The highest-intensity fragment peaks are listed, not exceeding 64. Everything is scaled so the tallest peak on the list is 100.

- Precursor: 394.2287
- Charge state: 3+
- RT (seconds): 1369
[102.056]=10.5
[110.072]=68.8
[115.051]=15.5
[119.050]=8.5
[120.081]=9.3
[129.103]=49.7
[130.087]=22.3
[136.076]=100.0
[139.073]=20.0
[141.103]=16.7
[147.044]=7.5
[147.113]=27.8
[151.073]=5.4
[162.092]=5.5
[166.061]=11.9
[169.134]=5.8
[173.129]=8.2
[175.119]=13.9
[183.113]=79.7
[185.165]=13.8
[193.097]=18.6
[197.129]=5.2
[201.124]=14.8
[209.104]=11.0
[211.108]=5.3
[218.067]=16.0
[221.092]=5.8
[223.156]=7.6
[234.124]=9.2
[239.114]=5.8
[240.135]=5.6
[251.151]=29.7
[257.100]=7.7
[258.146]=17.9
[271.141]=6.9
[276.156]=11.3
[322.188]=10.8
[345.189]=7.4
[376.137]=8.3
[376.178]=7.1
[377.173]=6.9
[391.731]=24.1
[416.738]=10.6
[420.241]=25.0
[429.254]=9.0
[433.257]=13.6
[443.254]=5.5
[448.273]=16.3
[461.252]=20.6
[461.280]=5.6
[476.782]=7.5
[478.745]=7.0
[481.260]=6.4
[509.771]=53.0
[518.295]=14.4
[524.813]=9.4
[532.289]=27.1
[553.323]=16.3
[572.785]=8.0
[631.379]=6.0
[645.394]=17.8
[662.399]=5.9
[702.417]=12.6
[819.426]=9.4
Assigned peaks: 147.113 [y1], 276.156 [y2], 518.295 [y3], 631.379 [y4], 702.417 [y5], 420.241 [y6^2+], 476.782 [y7^2+], 240.135 [b4^2+], 129.103 [y1-H2O], 130.087 [y1-NH3], 258.146 [y2-H2O], 211.108 [b2-H2O], 461.252 [b4-H2O], 532.289 [b5-H2O], 102.056 [a1], 201.124 [a2], 322.188 [internal-LHA], 110.072 [Imm-H]
Top candidate: EVLHALK[GG]EK
Match probability: 99%
Molecular formula: C52H89N15O16
Theoretical neutral mass: 1179.6612 Da
Intensity explained: 34%
Cleavages seen: 7 of 8
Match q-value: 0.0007
Species: Homo sapiens
Stretches of unproven order: E1-V2

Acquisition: Sample: Homo sapiens. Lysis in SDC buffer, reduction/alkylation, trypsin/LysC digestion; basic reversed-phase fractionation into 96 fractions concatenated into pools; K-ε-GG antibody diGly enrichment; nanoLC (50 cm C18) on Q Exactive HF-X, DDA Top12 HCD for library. The sample: strain: U2OS; material: cells; treatment: MG132 (proteasome inhibitor); dose: 10 µM; time: 4 h; medium: DMEM with 10% fetal bovine serum; extract: diGly (K-ε-GG) antibody enrichment; fraction: pool P2. Protease used: trypsin. Fragmentation was carried out by HCD.